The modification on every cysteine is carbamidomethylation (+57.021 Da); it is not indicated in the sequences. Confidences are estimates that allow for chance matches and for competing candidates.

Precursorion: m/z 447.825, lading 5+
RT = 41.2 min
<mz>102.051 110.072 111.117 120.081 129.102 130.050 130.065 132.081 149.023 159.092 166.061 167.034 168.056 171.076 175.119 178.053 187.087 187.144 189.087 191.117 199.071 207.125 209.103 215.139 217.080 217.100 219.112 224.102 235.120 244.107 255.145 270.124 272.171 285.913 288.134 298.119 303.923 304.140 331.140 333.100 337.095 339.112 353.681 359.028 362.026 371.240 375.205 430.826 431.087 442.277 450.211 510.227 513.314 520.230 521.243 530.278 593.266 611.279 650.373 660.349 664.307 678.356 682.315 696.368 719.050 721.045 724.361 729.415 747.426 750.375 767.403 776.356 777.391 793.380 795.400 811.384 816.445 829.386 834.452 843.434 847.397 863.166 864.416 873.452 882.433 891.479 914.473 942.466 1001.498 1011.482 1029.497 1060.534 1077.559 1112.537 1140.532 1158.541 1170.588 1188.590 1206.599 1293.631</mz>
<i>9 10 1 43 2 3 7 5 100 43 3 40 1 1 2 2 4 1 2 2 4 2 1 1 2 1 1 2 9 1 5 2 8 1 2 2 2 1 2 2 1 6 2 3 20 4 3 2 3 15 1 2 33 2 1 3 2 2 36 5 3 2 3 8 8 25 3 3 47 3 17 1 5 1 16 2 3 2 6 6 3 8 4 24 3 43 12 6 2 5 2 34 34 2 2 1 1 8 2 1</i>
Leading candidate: HKEDTLAFSEWGSPHAAVPR, 0.99
Bonds covered: 16 of 19
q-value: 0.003
Protein: Pancreatic polypeptide prohormone (PPY, P01298)
Precursor neutral mass: 2234.089 Da
Peaks accounted for: 110.072 = H immonium, 120.081 = F immonium, 159.092 = W immonium, 175.119 = y1, 187.144 = internal TL-CO, 189.087 = internal DT-CO, 191.117 = internal AF-CO, 199.071 = internal DT-H2O, 207.125 = internal PH-CO, 209.103 = internal HA, 215.139 = internal TL, 217.080 = internal DT, 219.112 = internal AF, 235.120 = internal PH, 244.107 = internal WG, 255.145 = y2-NH3, 272.171 = y2, 331.140 = internal WGS, 353.681 = b6-H2O^2, 371.240 = y3, 442.277 = y4, 510.227 = b4, 513.314 = y5, 530.278 = y10-H2O^2, 593.266 = b5-H2O, 611.279 = b5, 650.373 = y6, 664.307 = b11-NH3^2, 696.368 = a6, 724.361 = b6, 747.426 = y7, 767.403 = a7, 777.391 = b7-H2O, 795.400 = b7, 816.445 = y8-H2O, 834.452 = y8, 891.479 = y9, 914.473 = a8, 942.466 = b8, 1001.498 = a9, 1011.482 = b9-H2O, 1029.497 = b9, 1060.534 = y10-NH3, 1077.559 = y10, 1140.532 = b10-H2O, 1158.541 = b10, 1188.590 = y11-H2O, 1206.599 = y11, 1293.631 = y12

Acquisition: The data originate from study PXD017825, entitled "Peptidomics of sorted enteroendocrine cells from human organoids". The biological source of the sample is Homo sapiens. Sample details: strain: hGLU-Venus ileal organoid line; material: FACS-sorted cells from ileal organoids; genotype: Venus knock-in at proglucagon locus; extract: peptide extract (acetonitrile precipitation, SPE, reduced and alkylated). These peptides were analyzed without prior protease digestion. Acquisition was done on Q Exactive.